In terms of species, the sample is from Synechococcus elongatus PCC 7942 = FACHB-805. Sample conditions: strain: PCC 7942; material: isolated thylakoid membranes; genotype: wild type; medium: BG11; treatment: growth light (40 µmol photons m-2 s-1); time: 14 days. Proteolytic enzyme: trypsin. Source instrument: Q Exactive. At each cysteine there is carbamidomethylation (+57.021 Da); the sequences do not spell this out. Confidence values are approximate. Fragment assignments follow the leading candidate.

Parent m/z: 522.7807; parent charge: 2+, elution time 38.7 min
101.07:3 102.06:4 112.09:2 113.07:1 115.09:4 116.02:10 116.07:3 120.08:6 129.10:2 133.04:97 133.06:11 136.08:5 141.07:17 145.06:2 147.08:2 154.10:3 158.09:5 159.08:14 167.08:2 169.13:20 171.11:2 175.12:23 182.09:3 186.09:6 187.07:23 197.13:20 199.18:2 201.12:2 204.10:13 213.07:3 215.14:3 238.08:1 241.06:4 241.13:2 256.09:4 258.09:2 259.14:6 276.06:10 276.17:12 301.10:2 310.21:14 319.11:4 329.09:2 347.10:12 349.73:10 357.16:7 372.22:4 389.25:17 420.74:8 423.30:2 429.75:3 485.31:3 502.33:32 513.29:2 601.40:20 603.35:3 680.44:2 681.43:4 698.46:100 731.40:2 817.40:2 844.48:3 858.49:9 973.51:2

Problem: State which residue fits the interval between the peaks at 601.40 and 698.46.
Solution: Measured gap 97.06 versus residue mass 97.05: a match to proline (P).

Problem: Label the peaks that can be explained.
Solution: {"175.12": "y1 +R", "276.17": "y2 +T", "389.25": "y3 +L", "502.33": "y4 +L", "601.40": "y5 +V", "698.46": "y6 +P", "349.73": "y6++", "858.49": "y7 +C", "429.75": "y7++", "973.51": "y8 +D", "187.07": "b2 +AD", "347.10": "b3 +C", "158.09": "y1-NH3", "259.14": "y2-NH3", "372.22": "y3-NH3", "485.31": "y4-NH3", "680.44": "y6-H2O", "681.43": "y6-NH3", "420.74": "y7-H2O++", "329.09": "b3-H2O", "159.08": "a2", "319.11": "a3", "169.13": "internal PV-CO", "197.13": "internal PV", "215.14": "internal LT", "258.09": "internal CP", "276.06": "internal DC", "310.21": "internal PVL", "357.16": "internal CPV", "423.30": "internal PVLL", "112.09": "imm. R-NH3", "133.04": "imm. C(cam)"}

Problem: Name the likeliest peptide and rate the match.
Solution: {"ADCPVLLTR": "99%"}

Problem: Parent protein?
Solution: UspA domain-containing protein (Synpcc7942_0700, Q31QD7), residues 295 to 303 (not unique: other genes encoding it, 1).